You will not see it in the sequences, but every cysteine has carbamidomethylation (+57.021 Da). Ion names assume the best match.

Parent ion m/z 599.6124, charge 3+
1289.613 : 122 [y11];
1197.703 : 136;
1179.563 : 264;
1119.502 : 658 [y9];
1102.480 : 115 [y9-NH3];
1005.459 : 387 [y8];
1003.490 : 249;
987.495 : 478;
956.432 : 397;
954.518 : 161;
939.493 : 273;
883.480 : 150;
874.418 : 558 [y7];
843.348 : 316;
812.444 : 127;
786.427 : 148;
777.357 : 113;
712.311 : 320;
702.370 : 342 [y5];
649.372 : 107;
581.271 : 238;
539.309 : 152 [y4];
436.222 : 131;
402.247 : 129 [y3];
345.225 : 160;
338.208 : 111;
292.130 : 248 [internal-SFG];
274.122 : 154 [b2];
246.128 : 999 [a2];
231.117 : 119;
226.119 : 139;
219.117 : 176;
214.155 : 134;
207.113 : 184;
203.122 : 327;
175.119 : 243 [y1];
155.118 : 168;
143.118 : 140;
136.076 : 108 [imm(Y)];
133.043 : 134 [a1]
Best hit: CISFGINMGDYHLNR
Conf.: 0.99
Close rivals: none
Elemental formula: C77H117N23O23S2
Bonds covered: 9 of 14
Protein: UDP-N-acetylmuramoylalanine--D-glutamate ligase (murD, A0A7H8U8Y2)
Location: 228-242
Neutral mass: 1795.815 Da
Order not fixed by the main ion series: C1-I2, S3-F4, G5-I6, G9-D10, L13-N14

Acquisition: Source organism: Enterobacter cloacae. Sample details: strain: ATCC 23355; material: cell lysate; extract: streptavidin enrichment of click-labelled proteins. Protease for the digest: trypsin. MS/MS acquired on Q Exactive Plus. Note that fragments of known charge are reported as if singly charged.